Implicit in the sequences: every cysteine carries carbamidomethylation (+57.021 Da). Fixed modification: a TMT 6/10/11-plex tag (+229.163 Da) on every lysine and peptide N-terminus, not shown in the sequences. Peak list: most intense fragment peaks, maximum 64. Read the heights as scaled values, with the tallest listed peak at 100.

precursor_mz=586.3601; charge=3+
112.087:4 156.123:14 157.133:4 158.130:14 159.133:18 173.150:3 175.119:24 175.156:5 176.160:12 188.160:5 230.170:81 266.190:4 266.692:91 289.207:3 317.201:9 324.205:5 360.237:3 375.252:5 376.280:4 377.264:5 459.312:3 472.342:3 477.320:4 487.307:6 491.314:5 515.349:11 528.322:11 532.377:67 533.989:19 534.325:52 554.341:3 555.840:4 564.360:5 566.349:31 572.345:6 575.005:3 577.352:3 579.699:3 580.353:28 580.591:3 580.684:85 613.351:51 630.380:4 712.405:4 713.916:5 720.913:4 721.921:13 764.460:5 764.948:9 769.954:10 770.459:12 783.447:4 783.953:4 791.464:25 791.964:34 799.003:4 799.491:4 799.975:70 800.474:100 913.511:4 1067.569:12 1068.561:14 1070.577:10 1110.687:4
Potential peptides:
1. SGLKHEDKR	0.99
Modifications: only the fixed ones; Error: +1.2 ppm; Explained intensity: 45%; Backbone bonds with an ion: 7 of 8; Organism: Mus musculus; Order not shown by the fragments: G2-L3
Interpreted peaks: R-NH3 immonium at 112.087; y1 at 175.119; cleaved tag at 230.170; y2^2 at 266.692; a1 at 289.207; b1 at 317.201; y3^2 at 324.205; a3 at 459.312; b3 at 487.307; b5^2 at 491.314; y2-NH3 at 515.349; y2 at 532.377; b6^2 at 555.840; precursor-H2O^3 at 580.353; precursor-NH3^3 at 580.684; b7^2 at 613.351; y3-NH3 at 630.380; y5 at 913.511

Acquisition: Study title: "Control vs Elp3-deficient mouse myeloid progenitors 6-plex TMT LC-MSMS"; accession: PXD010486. Sample species: Mus musculus. Digested with trypsin. Source instrument: Q Exactive.